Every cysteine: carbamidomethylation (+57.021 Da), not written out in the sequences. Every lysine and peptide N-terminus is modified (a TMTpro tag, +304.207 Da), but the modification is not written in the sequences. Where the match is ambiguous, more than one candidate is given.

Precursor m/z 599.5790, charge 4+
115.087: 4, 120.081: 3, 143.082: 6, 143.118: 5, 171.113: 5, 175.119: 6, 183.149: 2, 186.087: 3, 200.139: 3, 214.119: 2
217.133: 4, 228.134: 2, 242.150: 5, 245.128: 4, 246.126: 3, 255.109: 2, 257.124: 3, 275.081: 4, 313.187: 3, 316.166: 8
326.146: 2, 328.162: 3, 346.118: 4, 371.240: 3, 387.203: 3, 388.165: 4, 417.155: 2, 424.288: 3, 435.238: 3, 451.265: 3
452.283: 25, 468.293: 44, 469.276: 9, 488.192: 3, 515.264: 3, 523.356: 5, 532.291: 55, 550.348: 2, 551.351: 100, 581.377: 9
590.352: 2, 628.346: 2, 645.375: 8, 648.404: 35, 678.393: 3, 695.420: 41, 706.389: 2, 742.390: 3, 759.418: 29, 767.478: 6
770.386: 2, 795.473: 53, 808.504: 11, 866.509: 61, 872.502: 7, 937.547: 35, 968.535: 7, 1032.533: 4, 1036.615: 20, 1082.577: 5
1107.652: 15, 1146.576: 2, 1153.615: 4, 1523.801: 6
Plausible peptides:
- FVPFAAVAAANCINIPLM[+15.9949]R (confident)
Modified residues: oxidation on M18
Formula: C103[13C]7H176N26[15N]2O27S2
Bond coverage: 16 of 18
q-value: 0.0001
Precursor neutral mass: 2394.287 Da
Fragment assignments:
  115.087 int(AA-CO)
  120.081 immonium F
  143.082 int(AA)
  143.118 int(AV-CO)
  171.113 int(AV)
  175.119 y1
  186.087 int(AN)
  200.139 int(IN-CO)
  214.119 int(AAA)
  217.133 int(PF-CO)
  228.134 int(IN)
  242.150 int(AAV)
  245.128 int(PF)
  257.124 int(AAN)
  275.081 int(NC)
  313.187 int(AAVA)
  316.166 int(PFA)
  328.162 int(AAAN)
  346.118 int(ANC)
  371.240 y3-CH4SO
  387.203 int(PFAA)
  388.165 int(NCI)
  417.155 int(AANC)
  424.288 a1
  435.238 y3
  452.283 b1
  468.293 y4-CH4SO
  515.264 y4-NH3
  523.356 a2
  532.291 y4
  551.351 b2
  581.377 y5-CH4SO
  628.346 y5-NH3
  645.375 y5
  648.404 b3
  695.420 y6-CH4SO
  742.390 y6-NH3
  759.418 y6
  767.478 a4
  795.473 b4
  808.504 y7-CH4SO
  866.509 b5
  872.502 y7
  937.547 b6
  968.535 y8-CH4SO
  1032.533 y8
  1036.615 b7
  1082.577 y9-CH4SO
  1107.652 b8
  1146.576 y9
  1153.615 y10-CH4SO
  1523.801 b12

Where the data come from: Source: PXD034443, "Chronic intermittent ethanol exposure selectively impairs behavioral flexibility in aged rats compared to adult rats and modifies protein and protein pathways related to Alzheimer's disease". Sample organism: Rattus norvegicus. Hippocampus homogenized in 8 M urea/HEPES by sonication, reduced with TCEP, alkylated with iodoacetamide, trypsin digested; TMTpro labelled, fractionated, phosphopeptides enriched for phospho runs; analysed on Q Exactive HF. Conditions of this sample: material: hippocampus; time: aged (70 weeks old at start); tmt mix: ethanol gavage and water gavage rats; fraction: 3. Proteolytic enzyme: trypsin. Which instrument? Q Exactive HF.